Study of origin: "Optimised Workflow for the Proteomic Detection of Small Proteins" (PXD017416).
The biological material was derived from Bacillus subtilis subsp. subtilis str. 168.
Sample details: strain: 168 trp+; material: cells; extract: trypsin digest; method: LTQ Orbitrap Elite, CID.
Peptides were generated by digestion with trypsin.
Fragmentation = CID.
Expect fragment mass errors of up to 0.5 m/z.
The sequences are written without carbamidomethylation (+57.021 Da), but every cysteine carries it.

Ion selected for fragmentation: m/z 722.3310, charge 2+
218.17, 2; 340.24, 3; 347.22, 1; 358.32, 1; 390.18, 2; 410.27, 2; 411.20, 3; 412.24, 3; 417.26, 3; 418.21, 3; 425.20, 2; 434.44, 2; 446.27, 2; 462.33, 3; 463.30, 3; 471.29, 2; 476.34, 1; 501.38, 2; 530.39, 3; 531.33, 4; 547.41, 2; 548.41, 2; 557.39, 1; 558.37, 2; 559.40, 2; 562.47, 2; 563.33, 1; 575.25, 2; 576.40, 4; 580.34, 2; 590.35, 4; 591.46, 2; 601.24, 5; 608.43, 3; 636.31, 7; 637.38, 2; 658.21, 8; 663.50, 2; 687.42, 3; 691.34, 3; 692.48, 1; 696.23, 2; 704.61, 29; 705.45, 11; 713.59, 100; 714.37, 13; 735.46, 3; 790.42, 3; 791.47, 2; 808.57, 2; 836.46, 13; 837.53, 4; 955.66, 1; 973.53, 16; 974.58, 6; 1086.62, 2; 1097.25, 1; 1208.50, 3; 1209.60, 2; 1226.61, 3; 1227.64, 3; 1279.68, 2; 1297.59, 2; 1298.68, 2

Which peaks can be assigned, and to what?
y2 +AK (218.17); y3 +E (347.22); y4 +E (476.34); y5 +C (636.31); y6 +V (735.46); y7 +T (836.46); y8 +H (973.53); y9 +L (1086.62); y11^2+ +NN (658.21); b4 (471.29); b5 +H (608.43); b7 +TV (808.57); b10 +CEE (1226.61); b11 +A (1297.59); b3-H2O (340.24); b5-H2O (590.35); b6-H2O (691.34); b7-H2O (790.42); b10-H2O (1208.50); p-H2O^2+ (713.59); y5 iso1 (637.38); y7 iso1 (837.53); y8 iso1 (974.58); b10 iso1 (1227.64); b11 iso1 (1298.68)

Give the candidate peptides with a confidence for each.
ENNLHTVCEEAK
Match confidence: 99%

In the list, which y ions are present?
y2, y3, y4, y5, y6, y7, y8, y9 and y11.